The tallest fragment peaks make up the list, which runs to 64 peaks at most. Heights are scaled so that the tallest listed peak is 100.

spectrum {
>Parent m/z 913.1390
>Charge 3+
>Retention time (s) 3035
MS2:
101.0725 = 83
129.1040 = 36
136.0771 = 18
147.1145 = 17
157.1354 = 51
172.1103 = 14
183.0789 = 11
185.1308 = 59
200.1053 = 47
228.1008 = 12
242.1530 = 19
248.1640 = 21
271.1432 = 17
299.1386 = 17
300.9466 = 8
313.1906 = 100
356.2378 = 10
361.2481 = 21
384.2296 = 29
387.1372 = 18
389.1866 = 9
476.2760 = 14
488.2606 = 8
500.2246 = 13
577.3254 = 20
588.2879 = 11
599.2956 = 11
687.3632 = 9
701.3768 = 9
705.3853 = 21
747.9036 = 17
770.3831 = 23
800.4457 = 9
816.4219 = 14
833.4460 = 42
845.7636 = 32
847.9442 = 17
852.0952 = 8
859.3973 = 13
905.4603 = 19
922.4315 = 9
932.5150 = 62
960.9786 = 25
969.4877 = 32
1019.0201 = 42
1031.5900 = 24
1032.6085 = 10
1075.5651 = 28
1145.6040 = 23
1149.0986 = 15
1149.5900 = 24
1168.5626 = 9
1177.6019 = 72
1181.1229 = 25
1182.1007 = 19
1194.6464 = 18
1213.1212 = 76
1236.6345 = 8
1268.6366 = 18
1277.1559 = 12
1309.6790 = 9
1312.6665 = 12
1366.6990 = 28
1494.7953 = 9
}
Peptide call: IAQAGM[Oxidation]LVQDAEKGDYVVQQTDLTK - 99%
PTMs: oxidation on M6 | Bond coverage: 22 of 24 | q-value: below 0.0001 | From protein: NAD(P)/FAD-dependent oxidoreductase (KII88_00245, A0AB35FW69) | Protein positions: 347-371 | Protein's organism: Leuconostoc gelidum | Measured neutral mass: 2736.395 Da
Peak annotations: imm. Q = 101.0725, y1-H2O = 129.1040, imm. Y = 136.0771, y1 = 147.1145, a2 = 157.1354, internal AQ-CO = 172.1103, b2 = 185.1308, internal AQ = 200.1053, y2 = 248.1640, internal AQA = 271.1432, b3 = 313.1906, y3 = 361.2481, b4 = 384.2296, y4 = 476.2760, internal M[Oxidation]LVQ = 488.2606, y5 = 577.3254, b6 = 588.2879, b7 = 701.3768, y6 = 705.3853, y13^2 = 747.9036, b8 = 800.4457, y7-NH3 = 816.4219, y7 = 833.4460, y15^2 = 847.9442, y16^2 = 905.4603, y8 = 932.5150, y17-NH3^2 = 960.9786, y17^2 = 969.4877, y18^2 = 1019.0201, y9 = 1031.5900, y19^2 = 1075.5651, y21^2 = 1177.6019, y10 = 1194.6464, y22^2 = 1213.1212, b23-H2O^2 = 1236.6345, y23-NH3^2 = 1268.6366, y23^2 = 1277.1559, y11 = 1309.6790, y24^2 = 1312.6665, y12 = 1366.6990, y13 = 1494.7953

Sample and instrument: Conditions of this sample: material: bacterial cells; medium: meat simulation medium; time: exponential growth phase. Digestion protease: trypsin. Mass spectrometer Q Exactive HF-X, fragmentation HCD.